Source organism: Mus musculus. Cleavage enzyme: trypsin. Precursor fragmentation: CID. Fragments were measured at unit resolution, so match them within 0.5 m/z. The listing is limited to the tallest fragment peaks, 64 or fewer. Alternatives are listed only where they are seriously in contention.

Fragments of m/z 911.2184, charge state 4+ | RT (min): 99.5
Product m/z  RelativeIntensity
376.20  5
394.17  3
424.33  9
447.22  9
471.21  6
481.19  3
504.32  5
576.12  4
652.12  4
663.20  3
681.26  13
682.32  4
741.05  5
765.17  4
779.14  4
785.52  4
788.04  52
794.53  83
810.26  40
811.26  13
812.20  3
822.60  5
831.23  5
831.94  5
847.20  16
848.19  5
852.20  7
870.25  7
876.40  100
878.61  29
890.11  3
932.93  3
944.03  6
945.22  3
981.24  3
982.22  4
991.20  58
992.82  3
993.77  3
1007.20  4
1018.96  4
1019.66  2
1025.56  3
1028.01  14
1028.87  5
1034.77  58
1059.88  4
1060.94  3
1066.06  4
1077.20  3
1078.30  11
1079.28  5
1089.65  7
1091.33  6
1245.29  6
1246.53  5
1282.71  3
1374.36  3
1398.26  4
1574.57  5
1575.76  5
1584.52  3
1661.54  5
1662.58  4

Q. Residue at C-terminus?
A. K, that is, lysine.

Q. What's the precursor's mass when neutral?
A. 3640.844 Da, from (m/z − 1.00728) × 4.

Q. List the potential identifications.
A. {"[+229.1629]-QLPLEPGNPTGQISPQPAPPQEEC[+57.0215]PSSEAK[+229.1629]": "high, 99%"}

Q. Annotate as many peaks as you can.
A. y12^2+ 794.53, y17^2+ 1034.77, y16^2+ 991.20, b13^2+ 788.04, b5 810.26, y14^2+ 878.61, y6 847.20, b18^2+ 1028.01, b5 isotope 811.26, b4 681.26, b8 1078.30, y2 447.22, y6^2+ 424.33, b16^2+ 944.03, b2 471.21, b13 isotope 1575.76, y6 isotope 848.19, b13 1574.57, b8 isotope 1079.28, y1 376.20, b24^2+ 1398.26, y7 1007.20, y3 576.12, b4 isotope 682.32, y22^2+ 1282.71

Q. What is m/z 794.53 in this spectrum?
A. m/z: 794.53 | Ion: y12^2+ | Description: the last 12 residues (PPQEECPSSEAK), charge 2+